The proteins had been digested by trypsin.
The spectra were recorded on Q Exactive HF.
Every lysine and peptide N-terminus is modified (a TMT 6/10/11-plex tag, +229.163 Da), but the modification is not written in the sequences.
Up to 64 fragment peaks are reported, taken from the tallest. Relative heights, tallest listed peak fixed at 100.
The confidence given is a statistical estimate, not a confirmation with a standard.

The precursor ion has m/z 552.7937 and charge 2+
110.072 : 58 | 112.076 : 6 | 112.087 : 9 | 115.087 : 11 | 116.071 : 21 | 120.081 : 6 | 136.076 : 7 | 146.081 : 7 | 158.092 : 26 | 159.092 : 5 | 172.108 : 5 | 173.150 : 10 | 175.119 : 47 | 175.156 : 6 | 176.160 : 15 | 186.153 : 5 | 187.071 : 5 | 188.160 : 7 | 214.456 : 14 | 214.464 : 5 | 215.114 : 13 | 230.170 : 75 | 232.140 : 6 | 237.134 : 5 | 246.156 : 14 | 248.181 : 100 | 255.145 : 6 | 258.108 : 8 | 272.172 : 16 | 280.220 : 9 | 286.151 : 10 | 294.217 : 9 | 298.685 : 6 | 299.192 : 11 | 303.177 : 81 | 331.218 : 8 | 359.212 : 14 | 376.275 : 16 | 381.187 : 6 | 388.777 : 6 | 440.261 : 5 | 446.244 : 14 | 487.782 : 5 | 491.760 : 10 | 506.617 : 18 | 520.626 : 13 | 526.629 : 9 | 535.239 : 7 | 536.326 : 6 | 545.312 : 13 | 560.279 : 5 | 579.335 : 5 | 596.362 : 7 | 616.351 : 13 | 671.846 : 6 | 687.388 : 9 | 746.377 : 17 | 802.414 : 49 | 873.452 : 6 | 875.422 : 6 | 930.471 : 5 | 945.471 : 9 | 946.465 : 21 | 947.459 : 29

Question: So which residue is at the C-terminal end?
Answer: It is arginine (R).

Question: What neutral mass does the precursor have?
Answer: Multiplying (m/z − 1.00728) by 2 gives a neutral mass of 1103.573 Da.

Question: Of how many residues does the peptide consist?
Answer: Residue count: 9.

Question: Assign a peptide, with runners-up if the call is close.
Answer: ESVAADAGR (99%)

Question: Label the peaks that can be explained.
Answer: 112.087 (immonium R-NH3) | 158.092 (y1-NH3) | 175.119 (y1) | 215.114 (y2-NH3) | 230.170 (whole tag) | 232.140 (y2) | 258.108 (int AAD) | 286.151 (y3-NH3) | 303.177 (y3) | 331.218 (a1) | 359.212 (b1) | 446.244 (b2) | 545.312 (b3) | 560.279 (y6) | 616.351 (b4) | 687.388 (b5) | 746.377 (y8) | 802.414 (b6) | 873.452 (b7) | 930.471 (b8)